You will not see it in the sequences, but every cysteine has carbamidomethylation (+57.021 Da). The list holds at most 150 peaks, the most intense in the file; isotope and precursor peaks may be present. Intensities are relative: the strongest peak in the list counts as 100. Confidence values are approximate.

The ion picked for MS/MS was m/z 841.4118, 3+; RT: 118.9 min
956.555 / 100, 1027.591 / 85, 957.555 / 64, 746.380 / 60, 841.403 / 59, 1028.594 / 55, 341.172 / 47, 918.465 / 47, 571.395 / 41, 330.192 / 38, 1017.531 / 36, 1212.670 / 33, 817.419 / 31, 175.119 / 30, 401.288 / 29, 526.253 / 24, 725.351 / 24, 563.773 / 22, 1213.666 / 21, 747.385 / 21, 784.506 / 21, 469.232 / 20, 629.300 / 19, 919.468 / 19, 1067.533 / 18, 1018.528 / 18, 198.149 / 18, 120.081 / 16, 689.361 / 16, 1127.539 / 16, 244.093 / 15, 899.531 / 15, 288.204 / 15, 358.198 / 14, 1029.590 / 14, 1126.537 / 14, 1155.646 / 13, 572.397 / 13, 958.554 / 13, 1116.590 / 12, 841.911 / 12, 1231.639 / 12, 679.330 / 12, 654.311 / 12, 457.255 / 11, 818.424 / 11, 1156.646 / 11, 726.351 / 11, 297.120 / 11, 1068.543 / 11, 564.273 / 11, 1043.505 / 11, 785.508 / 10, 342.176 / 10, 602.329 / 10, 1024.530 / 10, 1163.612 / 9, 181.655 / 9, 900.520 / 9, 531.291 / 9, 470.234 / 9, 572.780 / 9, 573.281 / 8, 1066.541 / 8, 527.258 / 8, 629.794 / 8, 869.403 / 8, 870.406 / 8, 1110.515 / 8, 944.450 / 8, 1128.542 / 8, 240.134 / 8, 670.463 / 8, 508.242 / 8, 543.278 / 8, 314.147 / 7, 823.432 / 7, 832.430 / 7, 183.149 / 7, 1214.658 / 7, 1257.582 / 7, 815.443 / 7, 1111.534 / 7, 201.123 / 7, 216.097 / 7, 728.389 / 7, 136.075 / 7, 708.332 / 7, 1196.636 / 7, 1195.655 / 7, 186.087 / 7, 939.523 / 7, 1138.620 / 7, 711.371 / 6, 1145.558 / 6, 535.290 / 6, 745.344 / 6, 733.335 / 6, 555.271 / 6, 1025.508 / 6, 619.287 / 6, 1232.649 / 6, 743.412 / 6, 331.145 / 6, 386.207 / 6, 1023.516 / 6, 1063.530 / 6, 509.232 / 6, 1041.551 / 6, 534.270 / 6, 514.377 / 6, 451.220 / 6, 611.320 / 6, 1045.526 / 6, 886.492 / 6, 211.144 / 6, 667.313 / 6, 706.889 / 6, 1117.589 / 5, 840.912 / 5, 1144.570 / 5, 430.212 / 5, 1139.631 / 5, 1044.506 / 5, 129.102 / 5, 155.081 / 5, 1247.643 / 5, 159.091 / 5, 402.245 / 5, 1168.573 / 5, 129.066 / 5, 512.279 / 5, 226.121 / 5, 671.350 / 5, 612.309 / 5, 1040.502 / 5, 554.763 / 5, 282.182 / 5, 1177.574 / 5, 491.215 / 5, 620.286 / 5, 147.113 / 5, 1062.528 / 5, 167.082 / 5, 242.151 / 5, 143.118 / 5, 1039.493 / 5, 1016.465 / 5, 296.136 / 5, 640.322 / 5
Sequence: QMAVWEAAGVTMMVVTAGSAEQVR
Estimated confidence: 0.98
Chemical formula: C107H176N30O34S3 | Calculated mass: 2521.2127 Da | Precursor error: +0.3 ppm | Backbone bonds with an ion: 15 of 23 | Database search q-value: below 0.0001 | Protein match: Putative coenzyme F420-dependent oxidoreductase Rv3520c (Rv3520c, O53565) | Residues: 318-341
Matched peaks: 746.380 -> y7, 918.465 -> y9, 1017.531 -> y10, 817.419 -> y8, 175.119 -> y1, 747.385 -> y7 M+1, 919.468 -> y9 M+1, 1018.528 -> y10 M+1, 689.361 -> y6, 1127.539 -> b11-NH3, 1126.537 -> b11-H2O, 1116.590 -> y11, 818.424 -> y8 M+1, 1043.505 -> b10, 602.329 -> y5, 531.291 -> y4, 869.403 -> b8-H2O, 870.406 -> b8-H2O M+1, 1128.542 -> b11-NH3 M+1, 1257.582 -> b12-H2O, 216.097 -> internal AGS, 745.344 -> b6, 331.145 -> b3, 451.220 -> y9-NH3^2+, 1117.589 -> y11 M+1, 430.212 -> b4, 1044.506 -> b10 M+1, 1247.643 -> y12, 159.091 -> imm(W), 402.245 -> y3, 671.350 -> y6-H2O

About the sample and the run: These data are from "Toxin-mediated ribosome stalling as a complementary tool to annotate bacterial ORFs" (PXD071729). Organism: Mycobacterium tuberculosis H37Rv. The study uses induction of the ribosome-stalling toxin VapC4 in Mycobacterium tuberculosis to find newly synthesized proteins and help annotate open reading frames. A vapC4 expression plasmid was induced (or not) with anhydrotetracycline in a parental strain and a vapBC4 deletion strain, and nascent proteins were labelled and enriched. Cleaved with trypsin. These spectra were measured on Orbitrap Eclipse.